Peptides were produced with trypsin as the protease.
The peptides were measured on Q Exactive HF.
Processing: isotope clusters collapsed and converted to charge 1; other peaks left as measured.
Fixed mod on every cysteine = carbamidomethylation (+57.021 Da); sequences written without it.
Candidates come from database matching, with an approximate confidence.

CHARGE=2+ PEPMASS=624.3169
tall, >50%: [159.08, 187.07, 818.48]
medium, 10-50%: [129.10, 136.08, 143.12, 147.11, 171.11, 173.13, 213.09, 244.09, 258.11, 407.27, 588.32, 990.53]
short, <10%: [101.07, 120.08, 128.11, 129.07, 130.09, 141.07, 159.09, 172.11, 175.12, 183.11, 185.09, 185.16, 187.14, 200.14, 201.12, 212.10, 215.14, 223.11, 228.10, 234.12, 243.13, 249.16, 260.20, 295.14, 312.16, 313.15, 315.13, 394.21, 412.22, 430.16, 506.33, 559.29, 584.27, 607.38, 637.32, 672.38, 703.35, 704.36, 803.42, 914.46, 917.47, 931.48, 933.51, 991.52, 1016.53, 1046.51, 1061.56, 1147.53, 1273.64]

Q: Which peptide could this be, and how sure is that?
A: DAAGDPNTVFLK (confidence 99%)

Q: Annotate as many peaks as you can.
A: 147.11 y1, 260.20 y2, 407.27 y3, 506.33 y4, 607.38 y5, 818.48 y7, 933.51 y8, 990.53 y9, 1061.56 y10, 187.07 b2, 258.11 b3, 315.13 b4, 430.16 b5, 129.10 y1-H2O, 130.09 y1-NH3, 159.08 a2, 101.07 internal AG-CO, 129.07 internal AG, 173.13 internal TV-CO, 183.11 internal TV-H2O, 185.09 internal DP-CO, 201.12 internal TV, 212.10 internal PN, 213.09 internal DP, 244.09 internal AGD, 295.14 internal PNT-H2O, 313.15 internal PNT, 412.22 internal PNTV, 559.29 internal PNTVF, 672.38 internal PNTVFL, 120.08 imm. F

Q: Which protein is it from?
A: N-acetyltransferase domain-containing protein (BJF96_g5427, A0A2J8FJE8), residues 68 to 79.

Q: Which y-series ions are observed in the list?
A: y1, y2, y3, y4, y5, y7, y8, y9 and y10.

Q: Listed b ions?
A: b2, b3, b4 and b5.